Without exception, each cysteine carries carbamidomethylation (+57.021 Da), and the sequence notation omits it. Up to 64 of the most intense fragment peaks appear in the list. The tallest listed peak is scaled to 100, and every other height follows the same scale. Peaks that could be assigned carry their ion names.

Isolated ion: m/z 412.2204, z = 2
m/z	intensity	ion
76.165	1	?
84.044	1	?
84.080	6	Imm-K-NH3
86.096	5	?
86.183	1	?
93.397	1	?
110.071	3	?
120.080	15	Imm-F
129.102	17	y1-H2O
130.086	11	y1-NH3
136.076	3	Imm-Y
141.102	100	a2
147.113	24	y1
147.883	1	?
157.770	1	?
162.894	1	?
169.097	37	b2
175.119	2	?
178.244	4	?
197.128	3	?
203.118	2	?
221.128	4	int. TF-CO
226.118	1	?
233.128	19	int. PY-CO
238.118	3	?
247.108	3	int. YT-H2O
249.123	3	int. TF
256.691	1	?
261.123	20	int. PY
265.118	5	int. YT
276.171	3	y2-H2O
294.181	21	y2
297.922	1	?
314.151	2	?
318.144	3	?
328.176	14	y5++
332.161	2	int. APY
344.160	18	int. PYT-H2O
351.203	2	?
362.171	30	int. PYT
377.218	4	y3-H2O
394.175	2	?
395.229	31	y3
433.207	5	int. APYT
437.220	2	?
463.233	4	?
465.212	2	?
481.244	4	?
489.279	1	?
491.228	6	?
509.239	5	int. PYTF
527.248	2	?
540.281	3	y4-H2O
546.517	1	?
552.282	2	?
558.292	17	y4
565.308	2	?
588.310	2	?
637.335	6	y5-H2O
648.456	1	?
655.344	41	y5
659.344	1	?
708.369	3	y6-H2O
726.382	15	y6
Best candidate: PAPYTFK (prob. 0.99)
Chemical formula: C41H58N8O10
Monoisotopic mass: 822.4276 Da
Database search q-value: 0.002
Observed mass: 822.426 Da
Order not shown by the fragments: none

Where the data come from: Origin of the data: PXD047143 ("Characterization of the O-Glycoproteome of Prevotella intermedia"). Organism: Prevotella intermedia ATCC 25611 = DSM 20706. Experimental condition: strain: ATCC 25611. Cleaved with trypsin. Acquired on Orbitrap Fusion Lumos.